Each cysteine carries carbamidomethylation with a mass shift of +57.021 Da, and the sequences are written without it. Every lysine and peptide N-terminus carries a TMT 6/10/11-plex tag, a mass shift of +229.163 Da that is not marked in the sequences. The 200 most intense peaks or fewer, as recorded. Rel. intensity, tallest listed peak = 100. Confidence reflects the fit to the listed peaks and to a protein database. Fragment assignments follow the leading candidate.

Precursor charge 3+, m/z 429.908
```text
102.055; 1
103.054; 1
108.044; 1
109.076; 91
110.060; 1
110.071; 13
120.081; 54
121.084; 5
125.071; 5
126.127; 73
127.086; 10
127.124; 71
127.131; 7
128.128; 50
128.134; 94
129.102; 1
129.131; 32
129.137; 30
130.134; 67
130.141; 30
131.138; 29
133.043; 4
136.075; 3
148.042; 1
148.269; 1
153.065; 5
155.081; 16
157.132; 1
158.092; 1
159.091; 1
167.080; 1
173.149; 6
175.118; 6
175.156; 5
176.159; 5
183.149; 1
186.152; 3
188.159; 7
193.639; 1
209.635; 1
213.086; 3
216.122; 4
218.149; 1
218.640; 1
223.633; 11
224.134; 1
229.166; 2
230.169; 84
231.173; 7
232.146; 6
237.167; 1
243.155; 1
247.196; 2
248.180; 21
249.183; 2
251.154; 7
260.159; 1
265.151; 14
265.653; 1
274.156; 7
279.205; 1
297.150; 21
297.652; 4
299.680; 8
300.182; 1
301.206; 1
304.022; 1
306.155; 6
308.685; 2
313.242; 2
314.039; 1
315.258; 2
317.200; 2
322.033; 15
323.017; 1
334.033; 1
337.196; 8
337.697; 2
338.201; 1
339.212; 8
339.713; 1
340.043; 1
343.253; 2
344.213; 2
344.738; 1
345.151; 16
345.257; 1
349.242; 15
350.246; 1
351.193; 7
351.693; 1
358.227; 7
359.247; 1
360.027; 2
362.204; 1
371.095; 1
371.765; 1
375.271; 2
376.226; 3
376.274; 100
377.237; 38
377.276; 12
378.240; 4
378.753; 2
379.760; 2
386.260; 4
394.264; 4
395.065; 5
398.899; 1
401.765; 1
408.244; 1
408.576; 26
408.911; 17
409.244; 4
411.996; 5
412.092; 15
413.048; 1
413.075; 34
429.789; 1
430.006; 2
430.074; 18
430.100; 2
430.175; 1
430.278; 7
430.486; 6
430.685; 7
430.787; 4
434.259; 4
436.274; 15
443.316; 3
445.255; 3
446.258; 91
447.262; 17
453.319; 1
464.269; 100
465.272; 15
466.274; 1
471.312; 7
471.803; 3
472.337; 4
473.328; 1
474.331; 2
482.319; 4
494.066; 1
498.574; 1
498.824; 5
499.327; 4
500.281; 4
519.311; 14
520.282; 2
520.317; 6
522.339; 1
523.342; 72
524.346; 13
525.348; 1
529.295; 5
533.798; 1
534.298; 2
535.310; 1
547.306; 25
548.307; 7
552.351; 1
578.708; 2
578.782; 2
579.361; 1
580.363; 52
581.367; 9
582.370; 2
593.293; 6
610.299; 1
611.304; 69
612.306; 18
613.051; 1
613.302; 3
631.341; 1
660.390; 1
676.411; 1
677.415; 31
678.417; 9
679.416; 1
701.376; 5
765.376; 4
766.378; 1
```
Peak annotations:
mz,ion
376.274,y1
523.342,y2
580.363,y3
677.415,y4
339.212,y4 2+
377.237,b1
464.269,b2
611.304,b3
765.376,b5
359.247,y1-NH3
660.390,y4-NH3
446.258,b2-H2O
547.306,b3-CH4SO
593.293,b3-H2O
701.376,b5-CH4SO
349.242,a1
436.274,a2
408.576,precursor-CH4SO 3+
127.086,int. PG-CO
155.081,int. PG
120.081,immonium F
230.169,cleaved tag
126.127,reporter ion
127.124,reporter ion
127.131,reporter ion
128.128,reporter ion
128.134,reporter ion
129.131,reporter ion
129.137,reporter ion
130.134,reporter ion
130.141,reporter ion
131.138,reporter ion
121.084,immonium F M+1
231.173,cleaved tag M+1
339.713,y4 2+ M+1
350.246,a1 M+1
377.276,y1 M+1
378.240,b1 M+1
408.911,precursor-CH4SO 3+ M+1
409.244,precursor-CH4SO 3+ M+2
447.262,b2-H2O M+1
465.272,b2 M+1
466.274,b2 M+2
524.346,y2 M+1
525.348,y2 M+2
548.307,b3-CH4SO M+1
581.367,y3 M+1
582.370,y3 M+2
612.306,b3 M+1
678.417,y4 M+1
679.416,y4 M+2
766.378,b5 M+1
Best match: FSM(+15.99)PGFK (confidence 0.99)
Modifications: oxidation on M3
Calculated monoisotopic mass: 1286.7099 Da
Intensity explained: 71%
Precursor neutral mass: 1286.702 Da

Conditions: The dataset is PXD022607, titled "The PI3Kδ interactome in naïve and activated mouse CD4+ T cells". The analysed material came from Mus musculus. Protein cleavage by trypsin. Acquisition details: instrument Q Exactive Plus, fragmentation HCD.